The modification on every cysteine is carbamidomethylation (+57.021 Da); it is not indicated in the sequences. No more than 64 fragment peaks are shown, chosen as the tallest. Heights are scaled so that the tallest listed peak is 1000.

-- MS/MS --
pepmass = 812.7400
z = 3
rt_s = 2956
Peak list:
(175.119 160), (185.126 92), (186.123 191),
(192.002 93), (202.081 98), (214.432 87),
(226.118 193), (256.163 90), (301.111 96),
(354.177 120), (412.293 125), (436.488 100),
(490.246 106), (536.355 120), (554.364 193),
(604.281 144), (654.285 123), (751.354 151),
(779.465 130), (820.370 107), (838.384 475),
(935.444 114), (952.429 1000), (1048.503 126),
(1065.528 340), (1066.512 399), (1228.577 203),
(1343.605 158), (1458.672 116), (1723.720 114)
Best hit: AALGKLPQQANDYLNSFNWER as its M+1 isotope (uncertain); else AALGKLPQQAN[Deamidated]DYLNSFNWER (outside chance); else AALGKLPQQ[Deamidated]ANDYLNSFNWER (outside chance)
Protein: Apolipoprotein B-100 (APOB, P04114) | Position in protein: 2113-2133
Matched peaks (best match): y1+ = 175.119, internal-GK = 186.123, internal-NS = 202.081, internal-PQ = 226.118, b3+ = 256.163, internal-PQQ = 354.177, internal-LGKL = 412.293, y3+ = 490.246, b6-H2O+ = 536.355, b6+ = 554.364, y4+ = 604.281, internal-PQQAND = 654.285, y5+ = 751.354, b8+ = 779.465, y6-H2O+ = 820.370, y6+ = 838.384, y7+ = 952.429, y8-NH3+ = 1048.503, y8+ = 1065.528, b19++ = 1066.512, y9+ = 1228.577, y10+ = 1343.605

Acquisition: Sample: Homo sapiens. The sample: material: lung tissue; clinical group: adjacent non-tumor lung; method: label-free LC-MS/MS, Q Exactive, basic reversed-phase fractionation; fraction: bRPLC fraction 01. The proteins underwent trypsin digestion. The method of fragmentation was HCD.